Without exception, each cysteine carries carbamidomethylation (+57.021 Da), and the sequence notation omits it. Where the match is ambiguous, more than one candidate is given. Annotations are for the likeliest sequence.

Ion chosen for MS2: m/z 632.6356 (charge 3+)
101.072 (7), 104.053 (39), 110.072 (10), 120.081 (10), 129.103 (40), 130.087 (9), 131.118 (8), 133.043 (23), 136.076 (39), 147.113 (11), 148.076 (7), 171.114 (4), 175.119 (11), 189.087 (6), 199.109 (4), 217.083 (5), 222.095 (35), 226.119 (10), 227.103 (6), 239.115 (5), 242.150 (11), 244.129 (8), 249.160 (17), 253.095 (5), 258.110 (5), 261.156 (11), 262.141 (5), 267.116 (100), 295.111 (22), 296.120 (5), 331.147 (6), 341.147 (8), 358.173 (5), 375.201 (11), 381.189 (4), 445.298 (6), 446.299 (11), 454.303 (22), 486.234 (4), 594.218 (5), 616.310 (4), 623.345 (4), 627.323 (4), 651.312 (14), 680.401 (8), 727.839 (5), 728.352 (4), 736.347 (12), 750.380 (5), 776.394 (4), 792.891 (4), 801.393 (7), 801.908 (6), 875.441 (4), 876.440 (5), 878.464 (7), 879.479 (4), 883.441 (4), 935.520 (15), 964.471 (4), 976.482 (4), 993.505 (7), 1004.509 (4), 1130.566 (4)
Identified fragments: 101.072 Imm-Q; 104.053 Imm-M; 110.072 Imm-H; 120.081 Imm-F; 129.103 y1-H2O+; 130.087 y1-NH3+; 136.076 Imm-Y; 147.113 y1+; 239.115 internal TH; 242.150 internal LQ; 244.129 y2-NH3+; 253.095 internal HD; 258.110 internal QE; 261.156 y2+; 267.116 a2+; 295.111 b2+; 358.173 y3-NH3+; 375.201 y3+; 381.189 internal HDK; 486.234 y4-H2O+; 616.310 y10++; 651.312 y5+; 736.347 y12-NH3++; 750.380 y6+; 792.891 y13-NH3++; 801.393 y13++; 878.464 y7+; 976.482 y8-NH3+; 993.505 y8+; 1130.566 y9+
Best candidate: MYLQETHDKVFENNK, probability 0.99
Modifications: none | Intensity explained: 61% | Cleavages seen: 10 of 14 | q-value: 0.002 | Source protein: Carbonic anhydrase (NCU08133, Q7S4J8) | Residues: 70-84 | Species: Neurospora crassa | Specificity: one end was not made by the enzyme | Order not shown by the fragments: M1-Y2, L3-E5, F11-E12

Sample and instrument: Sample from Neurospora crassa. Conditions of this sample: strain: FGSC 2489; genotype: wild type; medium: Vogel's salts, pre-grown on 2% sucrose; treatment: D-galacturonic acid + L-rhamnose; dose: 1 mM each; time: 2 minute. The digestion used trypsin. Acquisition instrument: Q Exactive.